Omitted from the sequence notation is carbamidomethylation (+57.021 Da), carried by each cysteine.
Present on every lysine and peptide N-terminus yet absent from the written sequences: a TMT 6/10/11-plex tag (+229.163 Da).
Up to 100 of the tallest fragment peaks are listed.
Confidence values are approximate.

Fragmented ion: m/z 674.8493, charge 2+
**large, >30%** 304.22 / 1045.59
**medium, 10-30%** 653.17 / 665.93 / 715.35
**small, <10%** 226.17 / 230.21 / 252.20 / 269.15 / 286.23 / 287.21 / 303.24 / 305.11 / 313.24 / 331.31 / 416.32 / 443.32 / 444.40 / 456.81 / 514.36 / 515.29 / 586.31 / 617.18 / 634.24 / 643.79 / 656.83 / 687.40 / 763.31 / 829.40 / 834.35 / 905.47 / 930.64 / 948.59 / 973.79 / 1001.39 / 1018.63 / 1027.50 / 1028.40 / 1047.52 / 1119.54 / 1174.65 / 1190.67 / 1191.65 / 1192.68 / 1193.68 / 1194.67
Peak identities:
304.22 → y2 +ER
634.24 → y5 +NTD
763.31 → y6 +E
834.35 → y7 +A
905.47 → y8 +A
1018.63 → y9 +L
331.31 → b1 +T
444.40 → b2 +L
515.29 → b3 +A
586.31 → b4 +A
715.35 → b5 +E
829.40 → b6 +N
930.64 → b7 +T
1045.59 → b8 +D
1174.65 → b9 +E
286.23 → y2-H2O
287.21 → y2-NH3
1027.50 → b8-H2O
665.93 → precursor-H2O 2+
1028.40 → b8-H2O iso1
Suggested sequence: TLAAENTDER
Match probability: 0.99
PTMs: only the fixed ones
Formula: C52[13C]4H94N15[15N]O22
Theoretical neutral mass: 1347.6833 Da
Error: +0.5 ppm
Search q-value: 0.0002
Source protein: Thioredoxin domain-containing protein (PAPYR_6745, A0ABQ8UJ37)
Protein positions: 281-290
Taxon: Paratrimastix pyriformis
Stretches of unproven order: none

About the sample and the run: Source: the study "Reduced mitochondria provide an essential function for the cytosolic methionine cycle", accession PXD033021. Material from Paratrimastix pyriformis was analysed. Sample conditions: material: cells; tmt channels: differential centrifugation subcellular fractions (LOPIT). Digestion enzyme: trypsin. Data were collected with CID fragmentation on Orbitrap Fusion. Low-resolution MS/MS; allow 0.5 m/z on fragment masses.